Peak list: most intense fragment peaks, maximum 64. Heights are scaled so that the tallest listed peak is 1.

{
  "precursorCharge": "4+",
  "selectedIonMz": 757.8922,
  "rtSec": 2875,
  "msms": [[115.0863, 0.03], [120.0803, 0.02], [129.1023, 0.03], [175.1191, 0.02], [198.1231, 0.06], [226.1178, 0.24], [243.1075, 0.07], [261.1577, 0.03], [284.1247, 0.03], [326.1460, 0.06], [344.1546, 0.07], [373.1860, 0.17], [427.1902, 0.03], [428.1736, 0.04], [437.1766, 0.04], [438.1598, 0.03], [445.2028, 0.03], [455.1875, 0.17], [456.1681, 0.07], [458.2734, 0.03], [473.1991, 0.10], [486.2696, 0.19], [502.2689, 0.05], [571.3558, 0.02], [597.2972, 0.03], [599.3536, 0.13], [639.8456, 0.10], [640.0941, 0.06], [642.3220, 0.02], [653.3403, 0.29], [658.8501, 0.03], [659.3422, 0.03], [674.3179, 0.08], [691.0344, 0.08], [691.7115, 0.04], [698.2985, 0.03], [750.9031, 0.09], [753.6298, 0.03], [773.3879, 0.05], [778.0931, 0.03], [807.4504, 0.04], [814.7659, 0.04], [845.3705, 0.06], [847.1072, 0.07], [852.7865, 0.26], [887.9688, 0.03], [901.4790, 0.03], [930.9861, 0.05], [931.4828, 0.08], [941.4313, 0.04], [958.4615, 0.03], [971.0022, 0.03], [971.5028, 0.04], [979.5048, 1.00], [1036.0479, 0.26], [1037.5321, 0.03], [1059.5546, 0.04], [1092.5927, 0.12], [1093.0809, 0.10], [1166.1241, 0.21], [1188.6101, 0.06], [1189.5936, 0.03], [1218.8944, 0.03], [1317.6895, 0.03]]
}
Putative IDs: {"AGNTEPQFIIPSC[+57.0215]IAIKESAKVGDQAQR": "99%"}
Mods: carbamidomethylation on C13
Formula: C130H214N38O43S
Calculated mass: 3027.5448 Da
Error: -1.7 ppm
Matched intensity: 83%
Bonds covered: 18 of 27
From protein: Actin-related protein 3 (ACTR3, P61158)
Residues: 22-49
Species: Homo sapiens
Residues whose order the peaks leave open: A1-N3, P6-Q7, S12-C13, A15-I16, S19-A20, G23-D24, Q25-Q27
Peak annotations:
Imm-F: 120.0803
y1: 175.1191
int(PQ-CO): 198.1231
int(PQ): 226.1178
b3: 243.1075
int(FI): 261.1577
b4-H2O: 326.1460
b4: 344.1546
int(PQF): 373.1860
a5: 445.2028
b5-H2O: 455.1875
b5-NH3: 456.1681
b5: 473.1991
int(PQFI): 486.2696
y4: 502.2689
int(PQFII): 599.3536
int(PSC[+57.0215]IAI): 642.3220
y18 3+: 653.3403
y12 2+: 658.8501
y6: 674.3179
y19 3+: 691.0344
b7: 698.2985
y14 2+: 750.9031
precursor-NH3 4+: 753.6298
y7: 773.3879
y15 2+: 807.4504
b8: 845.3705
y23 3+: 852.7865
y8: 901.4790
y17 2+: 930.9861
y17 2+ 13C: 931.4828
b9-NH3: 941.4313
b9: 958.4615
y18-NH3 2+: 971.0022
y18-NH3 2+ 13C: 971.5028
y18 2+: 979.5048
y19 2+: 1036.0479
y10: 1059.5546
y20 2+: 1092.5927
y21 2+: 1166.1241
y11: 1188.6101

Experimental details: The sample derives from Homo sapiens. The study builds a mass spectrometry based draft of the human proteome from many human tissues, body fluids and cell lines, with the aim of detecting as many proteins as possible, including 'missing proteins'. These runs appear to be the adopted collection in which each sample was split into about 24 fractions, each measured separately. The method of fragmentation was HCD.